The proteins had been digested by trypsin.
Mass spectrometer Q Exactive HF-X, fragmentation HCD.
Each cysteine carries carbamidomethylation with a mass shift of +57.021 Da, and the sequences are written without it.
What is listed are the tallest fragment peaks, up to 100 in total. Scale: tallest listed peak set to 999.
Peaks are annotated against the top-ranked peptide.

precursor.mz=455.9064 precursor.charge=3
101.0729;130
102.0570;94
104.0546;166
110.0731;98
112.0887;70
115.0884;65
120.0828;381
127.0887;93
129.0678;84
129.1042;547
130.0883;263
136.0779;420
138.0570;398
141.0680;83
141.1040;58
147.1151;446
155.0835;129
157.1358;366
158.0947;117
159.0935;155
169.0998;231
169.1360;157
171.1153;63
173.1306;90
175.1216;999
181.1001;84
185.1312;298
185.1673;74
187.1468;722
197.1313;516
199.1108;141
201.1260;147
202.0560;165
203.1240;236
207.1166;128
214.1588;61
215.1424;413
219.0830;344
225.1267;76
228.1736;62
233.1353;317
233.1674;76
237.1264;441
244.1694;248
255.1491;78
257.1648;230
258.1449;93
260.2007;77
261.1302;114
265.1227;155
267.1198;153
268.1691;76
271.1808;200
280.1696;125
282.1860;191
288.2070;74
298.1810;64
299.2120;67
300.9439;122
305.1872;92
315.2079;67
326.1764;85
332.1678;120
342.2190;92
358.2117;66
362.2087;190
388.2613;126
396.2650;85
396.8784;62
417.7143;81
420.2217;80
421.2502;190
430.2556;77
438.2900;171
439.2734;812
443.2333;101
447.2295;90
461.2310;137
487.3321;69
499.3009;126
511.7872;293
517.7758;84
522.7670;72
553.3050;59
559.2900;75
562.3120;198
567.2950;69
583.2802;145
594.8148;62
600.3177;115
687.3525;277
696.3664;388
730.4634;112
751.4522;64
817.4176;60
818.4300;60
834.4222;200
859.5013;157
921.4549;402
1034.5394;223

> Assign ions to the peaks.
y1 +K 147.1151 | y3 +SA 305.1872 | y4 +G 362.2087 | y6 +TH 600.3177 | y7 +S 687.3525 | y8 +F 834.4222 | y8 2+ 417.7143 | y9 +S 921.4549 | y9 2+ 461.2310 | y10 +L 1034.5394 | y10 2+ 517.7758 | b2 +IA 185.1312 | b3 +M[+15.9949] 332.1678 | y1-H2O 129.1042 | y1-NH3 130.0883 | y2-NH3 201.1260 | b3-CH4SO 268.1691 | a2 157.1358 | imm M 104.0546 | imm H 110.0731 | imm F 120.0828

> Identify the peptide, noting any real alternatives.
IAM[+15.9949]LSFSTHGSAK, 99%

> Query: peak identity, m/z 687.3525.
m/z 687.3525 is assigned as y7, that is, the last 7 residues (STHGSAK), charge 1+.

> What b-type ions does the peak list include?
b2 and b3.